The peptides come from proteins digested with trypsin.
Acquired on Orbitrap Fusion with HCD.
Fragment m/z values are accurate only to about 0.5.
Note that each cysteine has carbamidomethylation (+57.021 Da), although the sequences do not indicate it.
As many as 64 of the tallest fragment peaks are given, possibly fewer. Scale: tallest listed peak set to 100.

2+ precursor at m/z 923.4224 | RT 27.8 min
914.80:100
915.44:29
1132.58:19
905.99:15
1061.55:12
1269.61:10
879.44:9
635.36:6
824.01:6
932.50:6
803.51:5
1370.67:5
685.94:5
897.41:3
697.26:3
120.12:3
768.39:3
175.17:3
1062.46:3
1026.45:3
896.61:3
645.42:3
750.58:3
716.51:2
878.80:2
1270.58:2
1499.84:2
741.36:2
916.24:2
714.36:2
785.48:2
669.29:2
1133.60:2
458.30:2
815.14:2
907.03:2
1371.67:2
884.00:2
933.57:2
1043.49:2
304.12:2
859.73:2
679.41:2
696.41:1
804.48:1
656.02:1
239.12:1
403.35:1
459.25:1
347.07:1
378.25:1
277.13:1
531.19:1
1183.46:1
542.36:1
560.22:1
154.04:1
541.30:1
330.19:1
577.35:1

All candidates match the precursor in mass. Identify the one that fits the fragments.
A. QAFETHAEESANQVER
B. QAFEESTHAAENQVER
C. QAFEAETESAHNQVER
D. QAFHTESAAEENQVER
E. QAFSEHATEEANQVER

A. Ion types: b and y; matched: 24 for A, 15 for B, 13 for C, 12 for D and 11 for E.

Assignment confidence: 99%
Explained peaks: 175.17 is y1 +R, 645.42 is y5, 716.51 is y6 +A, 803.51 is y7 +S, 932.50 is y8 +E, 1061.55 is y9 +E, 1132.58 is y10 +A, 1269.61 is y11 +H, 635.36 is y11^2, 1370.67 is y12 +T, 685.94 is y12^2, 1499.84 is y13 +E, 750.58 is y13^2, 824.01 is y14^2 +F, 577.35 is b5, 714.36 is b6 +H, 741.36 is y13-H2O^2, 330.19 is b3-NH3, 458.30 is b4-H2O, 696.41 is b6-H2O, 697.26 is b6-NH3, 768.39 is b7-NH3, 897.41 is b8-NH3, 1026.45 is b9-NH3, 914.80 is precursor-H2O^2, 120.12 is immonium F, 804.48 is y7 isotope, 933.57 is y8 isotope, 1062.46 is y9 isotope, 1133.60 is y10 isotope, 1270.58 is y11 isotope, 1371.67 is y12 isotope